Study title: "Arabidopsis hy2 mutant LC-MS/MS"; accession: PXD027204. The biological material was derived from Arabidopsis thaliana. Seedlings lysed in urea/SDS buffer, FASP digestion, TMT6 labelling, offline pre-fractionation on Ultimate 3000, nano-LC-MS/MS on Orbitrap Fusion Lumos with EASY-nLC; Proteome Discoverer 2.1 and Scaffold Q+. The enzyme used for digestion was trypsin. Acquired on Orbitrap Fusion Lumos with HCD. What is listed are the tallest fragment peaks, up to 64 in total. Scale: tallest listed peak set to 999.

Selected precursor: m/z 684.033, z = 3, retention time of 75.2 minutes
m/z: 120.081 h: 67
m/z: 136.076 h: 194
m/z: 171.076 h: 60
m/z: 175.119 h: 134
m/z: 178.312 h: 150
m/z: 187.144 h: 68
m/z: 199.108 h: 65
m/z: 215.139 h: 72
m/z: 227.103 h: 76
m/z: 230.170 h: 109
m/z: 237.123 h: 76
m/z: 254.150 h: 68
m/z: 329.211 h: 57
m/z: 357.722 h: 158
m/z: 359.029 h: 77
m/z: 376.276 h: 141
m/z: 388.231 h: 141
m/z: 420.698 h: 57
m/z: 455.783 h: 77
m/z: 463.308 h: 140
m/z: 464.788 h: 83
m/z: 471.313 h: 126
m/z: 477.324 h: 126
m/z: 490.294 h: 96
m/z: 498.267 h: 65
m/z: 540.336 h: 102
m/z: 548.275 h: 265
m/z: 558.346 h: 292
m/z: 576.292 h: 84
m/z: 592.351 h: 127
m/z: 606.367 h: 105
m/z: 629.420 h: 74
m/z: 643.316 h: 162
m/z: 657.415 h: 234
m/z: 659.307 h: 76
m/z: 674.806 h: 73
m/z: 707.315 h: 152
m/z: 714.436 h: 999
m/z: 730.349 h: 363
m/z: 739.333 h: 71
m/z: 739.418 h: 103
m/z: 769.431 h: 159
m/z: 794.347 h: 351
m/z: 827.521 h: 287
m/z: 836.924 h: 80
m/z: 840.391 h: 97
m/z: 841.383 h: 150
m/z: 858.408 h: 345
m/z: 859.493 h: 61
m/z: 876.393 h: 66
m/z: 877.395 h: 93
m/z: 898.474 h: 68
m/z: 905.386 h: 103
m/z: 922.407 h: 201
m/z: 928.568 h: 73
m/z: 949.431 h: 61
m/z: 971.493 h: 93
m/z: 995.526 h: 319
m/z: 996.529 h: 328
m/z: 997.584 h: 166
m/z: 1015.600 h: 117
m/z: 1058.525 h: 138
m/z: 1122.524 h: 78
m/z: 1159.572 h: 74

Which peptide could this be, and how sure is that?
1. [TMT6plex]-GLASVGLTSLQSGM[Oxidation]DNVR	0.99

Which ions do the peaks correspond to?
y(1)+ at 175.119; intact tag at 230.170; y(3)+ at 388.231; b(3)+ at 471.313; b(4)-H2O+ at 540.336; b(4)+ at 558.346; a(5)+ at 629.420; y(6)-CH4SO+ at 643.316; b(5)+ at 657.415; y(6)+ at 707.315; b(6)+ at 714.436; y(7)-CH4SO+ at 730.349; y(7)+ at 794.347; b(7)+ at 827.521; y(8)-CH4SO+ at 858.408; y(8)-NH3+ at 905.386; y(8)+ at 922.407; b(8)+ at 928.568; y(9)-CH4SO+ at 971.493; b(9)-H2O+ at 997.584; b(9)+ at 1015.600; y(10)-CH4SO+ at 1058.525; y(10)+ at 1122.524; y(11)-CH4SO+ at 1159.572

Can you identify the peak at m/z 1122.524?
You are looking at y(10)+ at m/z 1122.524, which corresponds to the last 10 residues (SLQSGMDNVR), charge 1+.

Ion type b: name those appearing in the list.
b3, b4, b5, b6, b7, b8 and b9.

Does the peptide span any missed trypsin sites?
None.